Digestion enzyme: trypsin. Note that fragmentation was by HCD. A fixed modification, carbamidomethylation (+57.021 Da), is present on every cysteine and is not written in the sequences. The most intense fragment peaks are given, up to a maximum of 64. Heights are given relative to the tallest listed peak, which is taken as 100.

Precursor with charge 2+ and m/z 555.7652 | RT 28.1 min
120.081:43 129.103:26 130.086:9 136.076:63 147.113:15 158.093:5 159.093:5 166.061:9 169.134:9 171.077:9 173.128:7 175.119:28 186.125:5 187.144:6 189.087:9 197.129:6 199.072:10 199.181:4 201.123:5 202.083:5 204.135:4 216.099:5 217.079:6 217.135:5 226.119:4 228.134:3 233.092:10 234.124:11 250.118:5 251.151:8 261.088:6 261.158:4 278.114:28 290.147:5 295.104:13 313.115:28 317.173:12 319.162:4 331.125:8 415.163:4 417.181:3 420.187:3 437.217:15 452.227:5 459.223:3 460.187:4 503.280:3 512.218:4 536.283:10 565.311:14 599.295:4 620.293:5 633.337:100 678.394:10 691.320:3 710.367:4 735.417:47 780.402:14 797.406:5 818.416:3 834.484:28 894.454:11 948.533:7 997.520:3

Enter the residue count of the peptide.
Residues: 9.

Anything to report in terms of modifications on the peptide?
No, none to report.

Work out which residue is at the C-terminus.
Arginine [R].

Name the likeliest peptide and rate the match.
ESNFPVFDR (almost certain, 99%)

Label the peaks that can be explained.
mz,ion
120.081,F immonium
158.093,y1-NH3
169.134,internal-PV-CO
175.119,y1
189.087,a2
197.129,internal-PV
199.072,b2-H2O
202.083,internal-SN
217.079,b2
290.147,y2
313.115,b3-H2O
317.173,y5^2
331.125,b3
420.187,y3-NH3
437.217,y3
459.223,internal-PVFD
460.187,b4-H2O
536.283,y4
633.337,y5
780.402,y6
894.454,y7
Further peaks fit a co-eluting peptide: YNVGLINYR (2+, m/z 556.30): b2 278.114, y3 452.227, y4 565.311, y5 678.394, y6 735.417, y7 834.484, y8 948.533